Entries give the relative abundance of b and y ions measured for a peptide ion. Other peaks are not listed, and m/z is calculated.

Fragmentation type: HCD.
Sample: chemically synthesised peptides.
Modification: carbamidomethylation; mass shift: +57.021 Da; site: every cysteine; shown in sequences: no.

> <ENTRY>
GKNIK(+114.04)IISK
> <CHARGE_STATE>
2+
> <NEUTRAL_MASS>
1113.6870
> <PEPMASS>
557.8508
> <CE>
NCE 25
1. peak 929.5778 / 999 y7
2. peak 234.1448 / 619 y2
3. peak 186.1237 / 569 b2
4. peak 881.5567 / 539 b7
5. peak 702.4509 / 480 y5
6. peak 147.1128 / 350 y1
7. peak 815.5349 / 280 y6
8. peak 529.3400 / 250 y8++
9. peak 768.4727 / 230 b6
10. peak 347.2289 / 220 y3
11. peak 460.3130 / 220 y4
12. peak 968.5887 / 200 b8
13. peak 655.3886 / 190 b5
14. peak 413.2507 / 180 b4
15. peak 300.1666 / 120 b3
16. peak 465.2926 / 50 y7++
17. peak 484.7980 / 50 b8++
18. peak 384.7400 / 30 b6++
END

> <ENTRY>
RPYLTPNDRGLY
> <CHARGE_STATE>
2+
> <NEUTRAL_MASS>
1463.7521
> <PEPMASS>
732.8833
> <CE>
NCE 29
1. peak 508.2878 / 999 y4
2. peak 957.4789 / 681 b8
3. peak 1308.6583 / 651 y11
4. peak 557.2936 / 636 b9++
5. peak 642.3464 / 424 b11++
6. peak 631.3562 / 348 b5
7. peak 834.4105 / 288 y7
8. peak 182.0812 / 197 y1
9. peak 254.1611 / 151 b2
10. peak 935.4581 / 136 y8
11. peak 1048.5422 / 136 y9
12. peak 530.3085 / 121 b4
13. peak 1211.6055 / 121 y10
14. peak 585.8044 / 106 b10++
15. peak 654.8328 / 106 y11++
16. peak 842.4519 / 76 b7
17. peak 417.2245 / 61 b3
18. peak 295.1652 / 45 y2
19. peak 623.3148 / 45 y5
END

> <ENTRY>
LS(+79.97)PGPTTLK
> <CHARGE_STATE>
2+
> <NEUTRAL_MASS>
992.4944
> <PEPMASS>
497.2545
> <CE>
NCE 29
1. peak 713.4192 / 999 y7
2. peak 616.3665 / 619 y6
3. peak 281.0897 / 400 b2
4. peak 357.2133 / 350 y7++
5. peak 559.3450 / 250 y5
6. peak 147.1128 / 130 y1
7. peak 361.2445 / 60 y3
8. peak 260.1969 / 50 y2
9. peak 280.1761 / 50 y5++
10. peak 880.4176 / 50 y8
END